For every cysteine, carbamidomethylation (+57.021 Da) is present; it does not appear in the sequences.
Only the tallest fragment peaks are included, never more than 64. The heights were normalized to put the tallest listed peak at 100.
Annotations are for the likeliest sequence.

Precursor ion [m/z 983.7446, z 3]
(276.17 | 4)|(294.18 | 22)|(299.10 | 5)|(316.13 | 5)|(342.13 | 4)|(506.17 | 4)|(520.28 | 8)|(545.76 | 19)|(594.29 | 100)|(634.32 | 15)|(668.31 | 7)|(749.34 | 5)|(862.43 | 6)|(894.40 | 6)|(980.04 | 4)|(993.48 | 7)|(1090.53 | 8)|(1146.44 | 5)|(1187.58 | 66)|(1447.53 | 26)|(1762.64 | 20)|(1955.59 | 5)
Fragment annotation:
294.18 → y2 +FK
520.28 → y4 +PE
634.32 → y5 +N
749.34 → y6 +D
862.43 → y7 +I
993.48 → y8 +M
1090.53 → y9 +P
545.76 → y9^2
1187.58 → y10 +P
594.29 → y10^2
1146.44 → b9
1447.53 → b12 +DGE
1762.64 → b14 +WE
276.17 → y2-18
316.13 → EW internal
342.13 → PED internal
668.31 → PPMIDN internal
Suggested sequence: KPEDWDDEMDGEWEPPMIDNPEFK [90%]
Modifications: none
Theoretical neutral mass: 2948.2157 Da
Cleavages seen: 10 of 23

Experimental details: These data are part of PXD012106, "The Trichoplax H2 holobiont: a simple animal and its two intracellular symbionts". The sample derives from Trichoplax sp. H2. Recorded for this sample: material: whole animals. Proteolytic enzyme: trypsin. Note that the data were acquired on Q Exactive with HCD fragmentation.